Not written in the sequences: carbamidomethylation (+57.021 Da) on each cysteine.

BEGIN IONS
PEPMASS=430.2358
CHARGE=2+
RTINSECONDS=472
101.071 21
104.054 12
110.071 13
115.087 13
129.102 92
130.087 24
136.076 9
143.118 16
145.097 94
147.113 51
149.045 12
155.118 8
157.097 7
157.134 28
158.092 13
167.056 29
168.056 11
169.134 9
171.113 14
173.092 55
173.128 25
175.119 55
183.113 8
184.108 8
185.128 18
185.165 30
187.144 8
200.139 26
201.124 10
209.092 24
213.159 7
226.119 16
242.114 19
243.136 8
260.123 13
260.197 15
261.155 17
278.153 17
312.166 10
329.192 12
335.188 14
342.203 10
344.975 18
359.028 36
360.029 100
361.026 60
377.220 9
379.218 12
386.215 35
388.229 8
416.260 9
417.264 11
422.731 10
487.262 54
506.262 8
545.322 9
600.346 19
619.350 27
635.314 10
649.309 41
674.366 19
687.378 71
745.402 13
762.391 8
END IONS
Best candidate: TASLTGPGR, very high, 99%
Modified residues: none
Formula: C35H62N12O13
Mass error: +1.3 ppm
Explained intensity: 31%
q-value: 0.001
Protein: Uncharacterized protein (CHLRE_13g567363v5, A0A2K3CZD8)
Protein's organism: Chlamydomonas reinhardtii
Neutral mass: 858.457 Da
Termini: one end was not made by the enzyme
Labelled peaks: y_1 175.119, y_3 329.192, y_4 386.215, y_5 487.262, y_6 600.346, y_7 687.378, b_2 173.092, b_3 260.123, y_1-NH3 158.092, y_3-NH3 312.166, y_7-H2O++ 335.188, b_3-H2O 242.114, a_2 145.097

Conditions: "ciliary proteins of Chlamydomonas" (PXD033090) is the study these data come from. Sampled organism(s): Chlamydomonas reinhardtii. Experimental condition: strain: 21gr (CC-1690, mt+); genotype: wild type; material: cilia. Peptides were produced with trypsin as the protease. Fragment spectra were generated by HCD and measured on Q Exactive HF.